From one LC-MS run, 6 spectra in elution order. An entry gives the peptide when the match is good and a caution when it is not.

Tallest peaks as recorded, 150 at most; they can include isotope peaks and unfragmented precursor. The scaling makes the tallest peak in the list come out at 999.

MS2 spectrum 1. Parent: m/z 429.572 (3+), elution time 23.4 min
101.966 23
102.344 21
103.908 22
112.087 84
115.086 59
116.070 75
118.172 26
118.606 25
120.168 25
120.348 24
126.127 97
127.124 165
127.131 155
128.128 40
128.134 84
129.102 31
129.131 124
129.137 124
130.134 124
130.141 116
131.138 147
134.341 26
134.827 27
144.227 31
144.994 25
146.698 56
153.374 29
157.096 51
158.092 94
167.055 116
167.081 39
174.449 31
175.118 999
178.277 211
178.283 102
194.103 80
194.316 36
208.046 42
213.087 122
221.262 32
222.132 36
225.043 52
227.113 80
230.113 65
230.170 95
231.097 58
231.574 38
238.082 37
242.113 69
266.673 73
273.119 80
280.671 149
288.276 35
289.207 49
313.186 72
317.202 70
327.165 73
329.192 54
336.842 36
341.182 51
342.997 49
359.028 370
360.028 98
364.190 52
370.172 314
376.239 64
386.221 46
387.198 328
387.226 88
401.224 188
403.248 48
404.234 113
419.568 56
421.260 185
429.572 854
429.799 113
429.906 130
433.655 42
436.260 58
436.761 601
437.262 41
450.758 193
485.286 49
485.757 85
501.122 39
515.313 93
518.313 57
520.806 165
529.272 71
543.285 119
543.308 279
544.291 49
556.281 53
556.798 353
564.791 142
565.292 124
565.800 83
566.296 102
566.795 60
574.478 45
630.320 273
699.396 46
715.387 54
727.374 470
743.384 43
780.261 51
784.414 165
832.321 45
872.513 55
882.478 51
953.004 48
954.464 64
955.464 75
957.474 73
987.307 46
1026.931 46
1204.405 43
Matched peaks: 175.118 y1, 387.198 y3, 194.103 y3++, 543.285 y5, 630.320 y6, 727.374 y7, 364.190 y7++, 485.757 y9++, 317.202 b1, 404.234 b2, 280.671 b3++, 401.224 b6++, 450.758 b7++, 556.798 b9++, 158.092 y1-NH3, 273.119 y2-NH3, 370.172 y3-NH3, 386.221 b2-H2O, 543.308 b3-NH3, 784.414 b6-NH3, 289.207 a1, 376.239 a2, 429.572 precursor+++, 129.102 int. GV-CO, 157.096 int. GV, 213.087 int. PD, 242.113 int. PSG, 341.182 int. PSGV, 112.087 R-NH3 immonium, 230.170 whole tag, 126.127 tag reporter, 127.124 tag reporter, 127.131 tag reporter, 128.128 tag reporter, 128.134 tag reporter, 129.131 tag reporter, 129.137 tag reporter, 130.134 tag reporter, 130.141 tag reporter, 131.138 tag reporter, 429.906 precursor+++ 13C, 544.291 y5 13C
Peptide call: (+229.16)-SSRPSGVPDR, confident
PTMs: a TMT 6/10/11-plex tag on the N-terminus
Precursor neutral mass: 1285.694 Da
Peptide ends: one end was not made by the enzyme

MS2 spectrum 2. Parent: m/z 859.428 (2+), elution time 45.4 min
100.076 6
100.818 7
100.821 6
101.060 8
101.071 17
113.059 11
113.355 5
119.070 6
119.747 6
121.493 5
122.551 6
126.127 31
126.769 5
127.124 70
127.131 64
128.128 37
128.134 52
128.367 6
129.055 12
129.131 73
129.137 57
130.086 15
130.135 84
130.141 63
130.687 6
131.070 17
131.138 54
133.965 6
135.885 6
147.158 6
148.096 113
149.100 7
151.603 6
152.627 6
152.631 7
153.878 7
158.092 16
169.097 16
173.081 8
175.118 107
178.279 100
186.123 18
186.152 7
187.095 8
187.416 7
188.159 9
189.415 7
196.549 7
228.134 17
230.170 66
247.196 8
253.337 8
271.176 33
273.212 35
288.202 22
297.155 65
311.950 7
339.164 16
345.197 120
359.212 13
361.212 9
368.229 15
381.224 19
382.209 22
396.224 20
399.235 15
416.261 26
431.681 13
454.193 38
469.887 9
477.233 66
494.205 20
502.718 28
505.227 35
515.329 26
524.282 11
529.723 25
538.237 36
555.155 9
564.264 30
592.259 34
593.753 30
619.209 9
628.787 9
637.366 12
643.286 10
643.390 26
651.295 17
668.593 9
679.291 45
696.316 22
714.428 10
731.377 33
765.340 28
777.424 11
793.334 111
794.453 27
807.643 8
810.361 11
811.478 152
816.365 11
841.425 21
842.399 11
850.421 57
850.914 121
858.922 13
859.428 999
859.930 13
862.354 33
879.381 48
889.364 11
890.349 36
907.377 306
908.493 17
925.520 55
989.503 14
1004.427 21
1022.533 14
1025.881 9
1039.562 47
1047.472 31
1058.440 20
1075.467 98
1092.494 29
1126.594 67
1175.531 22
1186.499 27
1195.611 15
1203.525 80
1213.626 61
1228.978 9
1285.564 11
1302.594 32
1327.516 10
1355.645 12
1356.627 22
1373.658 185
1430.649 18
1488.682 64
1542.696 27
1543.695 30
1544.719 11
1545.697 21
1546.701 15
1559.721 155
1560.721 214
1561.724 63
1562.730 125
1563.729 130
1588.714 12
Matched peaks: 175.118 y1, 288.202 y2, 416.261 y3, 515.329 y4, 643.390 y5, 714.428 y6, 811.478 y7, 925.520 y8, 1039.562 y9, 1126.594 y10, 1213.626 y11, 1373.658 y12, 345.197 b1, 505.227 b2, 592.259 b3, 679.291 b4, 793.334 b5, 907.377 b6, 1004.427 b7, 1075.467 b8, 1203.525 b9, 1302.594 b10, 1430.649 b11, 158.092 y1-NH3, 271.176 y2-NH3, 399.235 y3-NH3, 794.453 y7-NH3, 908.493 y8-NH3, 1022.533 y9-NH3, 1195.611 y11-H2O, 1355.645 y12-H2O, 1356.627 y12-NH3, 889.364 b6-H2O, 890.349 b6-NH3, 1058.440 b8-NH3, 1186.499 b9-NH3, 1285.564 b10-NH3, 477.233 a2, 564.264 a3, 651.295 a4, 765.340 a5, 879.381 a6, 1047.472 a8, 1175.531 a9, 850.421 precursor-H2O++, 850.914 precursor-NH3++, 859.428 precursor++, 169.097 int. PA, 228.134 int. QV, 297.155 int. PAQ, 396.224 int. PAQV, 524.282 int. PAQVQ, 637.366 int. PAQVQL, 101.071 Q immonium, 230.170 whole tag, 126.127 tag reporter, 127.124 tag reporter, 127.131 tag reporter, 128.128 tag reporter, 128.134 tag reporter, 129.131 tag reporter, 129.137 tag reporter, 130.135 tag reporter, 130.141 tag reporter, 131.138 tag reporter, 859.930 precursor++ 13C
Peptide call: (+229.16)-DC(+57.02)SSNNPAQVQLR, confident
PTMs: a TMT 6/10/11-plex tag on the N-terminus and carbamidomethylation on C2
Precursor neutral mass: 1716.841 Da
Peptide ends: one end was not made by the enzyme

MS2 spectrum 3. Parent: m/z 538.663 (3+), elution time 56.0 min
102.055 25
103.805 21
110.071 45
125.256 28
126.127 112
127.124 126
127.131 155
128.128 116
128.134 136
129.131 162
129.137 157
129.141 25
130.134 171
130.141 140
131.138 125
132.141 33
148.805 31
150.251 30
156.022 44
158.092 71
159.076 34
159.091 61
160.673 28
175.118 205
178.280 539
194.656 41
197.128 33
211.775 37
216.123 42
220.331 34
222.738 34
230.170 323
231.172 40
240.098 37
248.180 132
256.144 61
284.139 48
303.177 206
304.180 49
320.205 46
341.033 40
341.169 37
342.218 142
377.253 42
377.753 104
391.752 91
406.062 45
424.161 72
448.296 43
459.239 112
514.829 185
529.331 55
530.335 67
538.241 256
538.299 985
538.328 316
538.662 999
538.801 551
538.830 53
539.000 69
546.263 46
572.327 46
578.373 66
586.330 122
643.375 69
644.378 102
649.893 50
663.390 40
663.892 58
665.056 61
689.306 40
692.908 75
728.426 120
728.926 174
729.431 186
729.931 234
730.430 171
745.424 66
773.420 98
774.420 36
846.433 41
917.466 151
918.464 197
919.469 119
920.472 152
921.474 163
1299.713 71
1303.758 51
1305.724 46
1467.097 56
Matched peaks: 175.118 y1, 586.330 y6, 578.373 y9++, 459.239 b3, 572.327 b4, 514.829 b6++, 663.892 b10++, 158.092 y1-NH3, 538.662 precursor+++, 230.170 whole tag, 126.127 tag reporter, 127.124 tag reporter, 127.131 tag reporter, 128.128 tag reporter, 128.134 tag reporter, 129.131 tag reporter, 129.137 tag reporter, 129.141 tag reporter, 130.134 tag reporter, 130.141 tag reporter, 131.138 tag reporter, 132.141 tag reporter 13C, 231.172 whole tag 13C, 539.000 precursor+++ 13C
Peptide call: (+229.16)-GGDLVK(+229.16)PGGSLR, possible; (+229.16)-GGDLVK(+229.16)PGGSIR, unlikely
The sequence fits with Ile and with Leu.
Precursor neutral mass: 1612.967 Da

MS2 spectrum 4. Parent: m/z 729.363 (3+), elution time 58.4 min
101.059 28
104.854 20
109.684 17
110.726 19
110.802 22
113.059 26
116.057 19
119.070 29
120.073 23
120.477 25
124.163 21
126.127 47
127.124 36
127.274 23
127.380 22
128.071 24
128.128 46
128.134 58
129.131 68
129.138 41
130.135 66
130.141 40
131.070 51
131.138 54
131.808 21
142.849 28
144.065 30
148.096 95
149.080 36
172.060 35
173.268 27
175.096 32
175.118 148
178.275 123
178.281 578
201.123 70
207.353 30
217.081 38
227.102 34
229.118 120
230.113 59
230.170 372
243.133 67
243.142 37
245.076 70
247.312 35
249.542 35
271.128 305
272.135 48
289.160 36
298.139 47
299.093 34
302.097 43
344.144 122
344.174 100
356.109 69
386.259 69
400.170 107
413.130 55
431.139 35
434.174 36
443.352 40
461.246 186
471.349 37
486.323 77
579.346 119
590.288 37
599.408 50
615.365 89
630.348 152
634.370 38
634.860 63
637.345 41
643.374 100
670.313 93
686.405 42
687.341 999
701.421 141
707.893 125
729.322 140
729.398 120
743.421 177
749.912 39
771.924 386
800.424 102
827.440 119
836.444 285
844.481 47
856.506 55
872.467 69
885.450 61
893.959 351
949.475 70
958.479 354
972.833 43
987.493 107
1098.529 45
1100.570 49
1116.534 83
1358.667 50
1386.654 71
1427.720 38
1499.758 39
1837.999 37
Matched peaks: 175.118 y1, 289.160 y2, 461.246 y4, 590.288 y5, 687.341 y6, 344.174 y6++, 800.424 y7, 1386.654 b10, 670.313 y6-NH3, 1358.667 a10, 298.139 int. PEA, 302.097 int. DEG, 344.144 int. VED, 431.139 int. EDEG, 230.170 whole tag, 126.127 tag reporter, 127.124 tag reporter, 128.128 tag reporter, 128.134 tag reporter, 129.131 tag reporter, 129.138 tag reporter, 130.135 tag reporter, 130.141 tag reporter, 131.138 tag reporter
Peptide call: (+229.16)-AVEDEGAEQK(+100.02)IPEATNR, unlikely
Precursor neutral mass: 2185.067 Da

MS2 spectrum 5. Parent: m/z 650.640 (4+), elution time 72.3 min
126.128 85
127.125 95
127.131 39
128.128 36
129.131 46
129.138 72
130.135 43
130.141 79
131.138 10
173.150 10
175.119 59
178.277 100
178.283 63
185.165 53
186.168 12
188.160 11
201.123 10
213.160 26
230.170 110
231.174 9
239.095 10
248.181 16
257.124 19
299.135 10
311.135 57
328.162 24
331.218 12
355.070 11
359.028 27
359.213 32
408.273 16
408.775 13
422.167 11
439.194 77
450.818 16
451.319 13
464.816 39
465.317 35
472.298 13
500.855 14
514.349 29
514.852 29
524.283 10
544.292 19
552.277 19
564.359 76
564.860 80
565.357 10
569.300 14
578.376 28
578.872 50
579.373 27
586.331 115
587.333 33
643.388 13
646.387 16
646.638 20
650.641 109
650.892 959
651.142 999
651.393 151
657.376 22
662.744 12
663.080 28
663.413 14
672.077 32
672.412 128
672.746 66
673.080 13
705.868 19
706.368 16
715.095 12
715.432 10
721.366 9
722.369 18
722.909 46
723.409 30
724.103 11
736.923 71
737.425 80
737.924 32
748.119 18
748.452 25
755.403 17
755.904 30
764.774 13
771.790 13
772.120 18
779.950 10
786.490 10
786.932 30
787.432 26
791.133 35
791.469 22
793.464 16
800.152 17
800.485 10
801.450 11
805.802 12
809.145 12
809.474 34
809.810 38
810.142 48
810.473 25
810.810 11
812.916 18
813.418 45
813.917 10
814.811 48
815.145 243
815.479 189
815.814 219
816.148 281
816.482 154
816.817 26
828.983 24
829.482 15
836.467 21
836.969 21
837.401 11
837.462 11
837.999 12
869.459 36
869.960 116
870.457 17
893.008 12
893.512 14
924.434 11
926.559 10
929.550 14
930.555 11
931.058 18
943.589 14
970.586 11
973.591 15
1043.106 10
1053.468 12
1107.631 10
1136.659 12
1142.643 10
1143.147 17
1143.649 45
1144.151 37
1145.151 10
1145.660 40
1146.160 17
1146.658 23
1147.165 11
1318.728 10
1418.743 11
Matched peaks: 175.119 y1, 586.331 y6, 943.589 y7, 472.298 y7++, 564.359 y9++, 786.932 y14++, 836.467 y15++, 893.008 y16++, 359.213 b1, 408.273 b3++, 464.816 b4++, 514.349 b5++, 578.872 b6++, 736.923 b10++, 793.464 b11++, 828.983 b12++, 672.077 b13+++, 809.145 b18+++, 569.300 y6-NH3, 926.559 y7-NH3, 331.218 a1, 646.387 precursor-NH3++++, 650.641 precursor++++, 299.135 int. PGGS, 230.170 whole tag, 126.128 tag reporter, 127.125 tag reporter, 127.131 tag reporter, 128.128 tag reporter, 129.131 tag reporter, 129.138 tag reporter, 130.135 tag reporter, 130.141 tag reporter, 131.138 tag reporter, 231.174 whole tag 13C, 408.775 b3++ 13C, 465.317 b4++ 13C, 514.852 b5++ 13C, 564.860 y9++ 13C, 565.357 y9++ 13C2, 579.373 b6++ 13C, 587.333 y6 13C, 646.638 precursor-NH3++++ 13C, 737.425 b10++ 13C, 737.924 b10++ 13C2, 787.432 y14++ 13C, 809.474 b18+++ 13C, 809.810 b18+++ 13C2, 810.142 b18+++ 13C3, 829.482 b12++ 13C, 836.969 y15++ 13C, 893.512 y16++ 13C
Peptide call: (+229.16)-EVK(+229.16)LVESGGDLAK(+229.16)PGGSLR, likely
Precursor neutral mass: 2598.531 Da

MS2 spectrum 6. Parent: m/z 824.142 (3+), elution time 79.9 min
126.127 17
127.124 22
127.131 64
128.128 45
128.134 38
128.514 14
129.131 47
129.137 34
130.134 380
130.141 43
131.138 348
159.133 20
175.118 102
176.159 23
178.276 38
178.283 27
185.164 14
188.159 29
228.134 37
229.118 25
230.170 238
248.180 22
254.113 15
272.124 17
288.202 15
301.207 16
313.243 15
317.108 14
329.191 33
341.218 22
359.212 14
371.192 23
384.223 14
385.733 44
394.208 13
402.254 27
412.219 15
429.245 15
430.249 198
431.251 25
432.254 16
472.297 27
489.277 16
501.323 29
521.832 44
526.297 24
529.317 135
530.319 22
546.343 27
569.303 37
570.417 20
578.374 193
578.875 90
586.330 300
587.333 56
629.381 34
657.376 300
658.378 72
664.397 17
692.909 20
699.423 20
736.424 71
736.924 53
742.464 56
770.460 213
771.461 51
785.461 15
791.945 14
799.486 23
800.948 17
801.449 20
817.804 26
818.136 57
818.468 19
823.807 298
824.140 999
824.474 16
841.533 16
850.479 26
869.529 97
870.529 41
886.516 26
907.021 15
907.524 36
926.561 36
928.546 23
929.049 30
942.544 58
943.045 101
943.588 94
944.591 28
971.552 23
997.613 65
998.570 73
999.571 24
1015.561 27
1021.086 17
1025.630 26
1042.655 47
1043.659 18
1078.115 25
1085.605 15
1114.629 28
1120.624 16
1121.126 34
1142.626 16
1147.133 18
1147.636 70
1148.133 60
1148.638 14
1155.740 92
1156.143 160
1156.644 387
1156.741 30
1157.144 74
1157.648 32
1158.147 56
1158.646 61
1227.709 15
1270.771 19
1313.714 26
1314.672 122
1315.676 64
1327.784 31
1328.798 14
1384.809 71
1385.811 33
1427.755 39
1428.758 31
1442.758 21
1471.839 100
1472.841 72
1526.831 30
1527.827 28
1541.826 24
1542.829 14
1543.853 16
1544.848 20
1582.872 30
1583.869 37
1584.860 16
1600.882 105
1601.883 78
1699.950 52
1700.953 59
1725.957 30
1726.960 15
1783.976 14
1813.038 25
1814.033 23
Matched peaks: nothing assigned
Peptide call: unassigned
Precursor neutral mass: 2469.404 Da

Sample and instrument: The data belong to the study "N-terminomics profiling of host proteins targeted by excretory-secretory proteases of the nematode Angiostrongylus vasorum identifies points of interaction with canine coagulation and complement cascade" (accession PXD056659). The study's record names Canis lupus familiaris and Angiostrongylus vasorum. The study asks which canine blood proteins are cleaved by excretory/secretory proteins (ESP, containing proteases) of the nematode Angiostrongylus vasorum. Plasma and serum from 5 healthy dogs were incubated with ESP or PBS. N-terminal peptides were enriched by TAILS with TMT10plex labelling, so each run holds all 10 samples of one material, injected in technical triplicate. Conditions of this sample: material: serum; health: healthy; tmt channels: Angiostrongylus vasorum ESP-treated and PBS control, 5 dogs each; extract: post-polymer N-terminal peptides (TAILS). Enzyme used for proteolysis: trypsin. MS2 spectra: HCD, acquired on Orbitrap Fusion Lumos.